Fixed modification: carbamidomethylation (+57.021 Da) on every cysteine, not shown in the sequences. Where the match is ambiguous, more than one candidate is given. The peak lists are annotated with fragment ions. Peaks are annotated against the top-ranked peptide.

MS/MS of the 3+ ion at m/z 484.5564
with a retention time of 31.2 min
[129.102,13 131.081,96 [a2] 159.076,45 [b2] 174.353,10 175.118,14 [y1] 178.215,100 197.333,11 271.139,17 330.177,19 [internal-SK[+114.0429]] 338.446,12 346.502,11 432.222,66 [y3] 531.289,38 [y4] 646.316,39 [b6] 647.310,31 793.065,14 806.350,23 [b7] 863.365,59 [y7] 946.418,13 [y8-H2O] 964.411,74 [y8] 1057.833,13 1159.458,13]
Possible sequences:
#1 SASK[+114.0429]TGCDVQER, probability 99%
PTMs: a diglycine remnant of ubiquitin on K4; Formula: C55H94N20O24S; Calculated monoisotopic mass: 1450.6471 Da; Mass error: +0.2 ppm; Matched intensity: 66%; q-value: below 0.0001; Organism: Homo sapiens; Precursor neutral mass: 1450.647 Da; Order not fixed by the main ion series: S1-A2, S3-K4, Q10-E11

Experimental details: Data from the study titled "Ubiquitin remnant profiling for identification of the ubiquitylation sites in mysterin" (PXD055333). Sample origin: Homo sapiens. Recorded for this sample: strain: HEK293T; material: cells; genotype: mysterin RING finger mutant (H4014N) overexpression; extract: K-ε-GG ubiquitin remnant peptide enrichment. The protein sample was treated with trypsin for digestion. Spectra were recorded on Orbitrap Fusion Lumos using HCD fragmentation.